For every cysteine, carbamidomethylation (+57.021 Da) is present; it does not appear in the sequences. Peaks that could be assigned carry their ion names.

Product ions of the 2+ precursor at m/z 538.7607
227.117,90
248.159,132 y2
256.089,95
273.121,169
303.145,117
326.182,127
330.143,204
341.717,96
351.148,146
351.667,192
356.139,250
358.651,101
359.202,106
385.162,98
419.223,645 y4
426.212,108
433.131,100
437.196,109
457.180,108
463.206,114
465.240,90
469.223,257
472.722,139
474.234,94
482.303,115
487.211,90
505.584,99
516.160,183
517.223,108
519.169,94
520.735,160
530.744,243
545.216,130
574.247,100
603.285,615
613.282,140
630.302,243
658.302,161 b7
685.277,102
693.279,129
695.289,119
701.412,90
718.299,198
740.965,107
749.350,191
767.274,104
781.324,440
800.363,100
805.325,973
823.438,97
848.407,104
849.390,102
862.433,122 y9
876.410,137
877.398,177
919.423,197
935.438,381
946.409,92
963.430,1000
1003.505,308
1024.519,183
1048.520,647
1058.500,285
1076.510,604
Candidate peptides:
1) DVAGDISGNTK | probable, 90%
Calculated monoisotopic mass: 1075.5146 Da
Mass error: -7.2 ppm
Explained intensity: 8%
Backbone bonds with an ion: 3 of 10
Taxon: Rattus norvegicus

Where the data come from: The material is from Rattus norvegicus. Sample conditions: material: mesenteric artery; extract: anti-acetylated tubulin immunoprecipitation, trypsin and Glu-C digest. Cleavage enzyme: trypsin. Instrument = timsTOF Pro. These are deconvoluted peaks, so an ion of higher charge, the precursor included, can appear at its 1+ m/z.